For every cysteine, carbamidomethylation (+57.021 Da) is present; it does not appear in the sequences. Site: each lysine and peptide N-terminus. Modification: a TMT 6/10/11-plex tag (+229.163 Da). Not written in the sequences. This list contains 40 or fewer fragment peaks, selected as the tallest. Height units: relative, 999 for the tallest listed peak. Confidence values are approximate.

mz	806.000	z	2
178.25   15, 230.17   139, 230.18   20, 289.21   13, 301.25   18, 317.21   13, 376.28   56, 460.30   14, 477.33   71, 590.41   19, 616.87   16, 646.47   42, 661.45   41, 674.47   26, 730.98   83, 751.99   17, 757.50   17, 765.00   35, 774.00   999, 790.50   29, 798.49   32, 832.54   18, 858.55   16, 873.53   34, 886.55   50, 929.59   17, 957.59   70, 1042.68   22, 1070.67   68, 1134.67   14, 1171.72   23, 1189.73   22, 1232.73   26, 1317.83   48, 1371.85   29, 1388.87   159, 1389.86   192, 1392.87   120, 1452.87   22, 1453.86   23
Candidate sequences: {"SKM[+15.9949]EAITK": "90%"}
Mods: oxidation on M3
Matched intensity: 65%
Bonds covered: 7 of 7
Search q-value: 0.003
Neutral mass: 1609.985 Da
Assigned peaks: 230.17 is tag ion | 289.21 is a1 | 317.21 is b1 | 376.28 is y1 | 460.30 is y2-NH3 | 477.33 is y2 | 590.41 is y3 | 646.47 is a2 | 661.45 is y4 | 674.47 is b2 | 757.50 is b3-CH4SO | 774.00 is precursor-CH4SO(2+) | 790.50 is y5 | 873.53 is y6-CH4SO | 886.55 is b4-CH4SO | 957.59 is b5-CH4SO | 1070.67 is b6-CH4SO | 1134.67 is b6 | 1171.72 is b7-CH4SO

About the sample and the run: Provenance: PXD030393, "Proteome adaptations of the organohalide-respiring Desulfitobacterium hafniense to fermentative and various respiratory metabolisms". The material is from Desulfitobacterium hafniense DCB-2. Recorded for this sample: strain: DCB-2; material: cells; extract: OFF-Gel peptide fraction; fraction: 11. Proteins were proteolysed with trypsin. How were the spectra acquired? On Orbitrap Fusion Lumos, using HCD.